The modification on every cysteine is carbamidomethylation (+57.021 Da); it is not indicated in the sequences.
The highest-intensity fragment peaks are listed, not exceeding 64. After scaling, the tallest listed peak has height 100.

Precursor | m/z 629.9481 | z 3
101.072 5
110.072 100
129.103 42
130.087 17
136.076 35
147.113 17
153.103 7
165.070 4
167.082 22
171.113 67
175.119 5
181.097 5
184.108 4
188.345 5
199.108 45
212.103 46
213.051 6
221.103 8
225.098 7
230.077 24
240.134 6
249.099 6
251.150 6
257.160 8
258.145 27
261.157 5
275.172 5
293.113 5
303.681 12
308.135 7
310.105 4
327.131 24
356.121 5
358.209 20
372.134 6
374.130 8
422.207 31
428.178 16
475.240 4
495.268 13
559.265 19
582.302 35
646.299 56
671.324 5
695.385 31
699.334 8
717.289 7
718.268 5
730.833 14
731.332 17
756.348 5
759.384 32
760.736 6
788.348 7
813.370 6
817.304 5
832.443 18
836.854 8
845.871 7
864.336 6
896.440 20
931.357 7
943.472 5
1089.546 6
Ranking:
#1 TPNDGSYEQHISHM[Oxidation]QK: 99%
Modifications: oxidation on M14; Monoisotopic mass: 1886.8217 Da; Share of listed intensity explained: 85%; Backbone bonds with an ion: 11 of 15; Protein's organism: Homo sapiens; Measured neutral mass: 1886.822 Da; Residues the ladder does not order: T1-P2, G5-E8
Marked peaks: 101.072 [immonium Q], 110.072 [immonium H], 129.103 [y1-H2O], 130.087 [y1-NH3], 136.076 [immonium Y], 147.113 [y1], 171.113 [a2], 181.097 [b2-H2O], 184.108 [internal-PN-CO], 199.108 [b2], 212.103 [internal-PN], 225.098 [internal-SH], 230.077 [internal-ND], 251.150 [internal-HI], 257.160 [y2-H2O], 258.145 [y2-NH3], 275.172 [y2], 293.113 [internal-YE], 327.131 [internal-PND], 358.209 [y3-CH4SO], 372.134 [internal-SHM[Oxidation]], 374.130 [internal-NDGS], 422.207 [y3], 428.178 [b4], 475.240 [internal-HISH], 495.268 [y4-CH4SO], 559.265 [y4], 582.302 [y5-CH4SO], 646.299 [y5], 695.385 [y6-CH4SO], 717.289 [b7-H2O], 718.268 [b7-NH3], 730.833 [y12++], 731.332 [y12++ 13C], 756.348 [y13-CH4SO++], 759.384 [y6], 788.348 [y13++], 832.443 [y7-CH4SO], 836.854 [y14-NH3++], 864.336 [b8], 896.440 [y7], 1089.546 [y9-CH4SO]

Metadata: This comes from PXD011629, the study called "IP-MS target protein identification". The sample: material: SDS-PAGE gel band of immunoprecipitate; treatment: immunoprecipitation with monoclonal antibody; extract: antibody pull-down, in-gel digest. Proteolytic enzyme: trypsin. The technique used to fragment the peptides was HCD.